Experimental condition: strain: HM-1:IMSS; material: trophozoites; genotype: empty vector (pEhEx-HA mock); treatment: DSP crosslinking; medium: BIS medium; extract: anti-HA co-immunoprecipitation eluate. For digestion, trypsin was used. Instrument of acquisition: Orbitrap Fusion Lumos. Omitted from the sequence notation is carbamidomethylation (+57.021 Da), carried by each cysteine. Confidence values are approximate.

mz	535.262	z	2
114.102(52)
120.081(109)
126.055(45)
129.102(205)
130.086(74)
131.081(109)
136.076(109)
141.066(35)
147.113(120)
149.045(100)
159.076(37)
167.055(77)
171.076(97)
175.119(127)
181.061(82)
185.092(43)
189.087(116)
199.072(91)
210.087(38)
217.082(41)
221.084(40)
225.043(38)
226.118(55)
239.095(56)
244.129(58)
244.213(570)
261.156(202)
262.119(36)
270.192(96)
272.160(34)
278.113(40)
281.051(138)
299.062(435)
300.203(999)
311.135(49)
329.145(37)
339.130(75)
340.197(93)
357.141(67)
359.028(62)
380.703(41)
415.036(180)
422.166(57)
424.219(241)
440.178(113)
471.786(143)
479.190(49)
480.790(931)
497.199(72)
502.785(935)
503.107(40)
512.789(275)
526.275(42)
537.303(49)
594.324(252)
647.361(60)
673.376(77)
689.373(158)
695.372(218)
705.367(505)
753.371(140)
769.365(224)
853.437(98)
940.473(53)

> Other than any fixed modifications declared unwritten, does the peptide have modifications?
No, none to report.

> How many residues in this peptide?
It contains 10 residues.

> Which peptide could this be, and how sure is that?
- ESGTTGIYNK (prob. 0.99)

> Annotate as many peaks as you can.
129.102 = y1-18 | 130.086 = y1-17 | 136.076 = imm Y | 147.113 = y1 | 189.087 = a2 | 199.072 = b2-18 | 217.082 = b2 | 244.129 = y2-17 | 261.156 = y2 | 357.141 = b4-18 | 424.219 = y3 | 537.303 = y4 | 594.324 = y5 | 695.372 = y6 | 853.437 = y8 | 940.473 = y9

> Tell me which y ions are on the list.
y1, y2, y3, y4, y5, y6, y8 and y9.

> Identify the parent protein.
(2r)-phospho-3-sulfolactate synthase, putative (EHI_026480, C4M5W1), residues 175 to 184.

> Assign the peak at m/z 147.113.
The signal at m/z 147.113 is annotated y1: the last residue (K), charge 1+.

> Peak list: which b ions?
b2.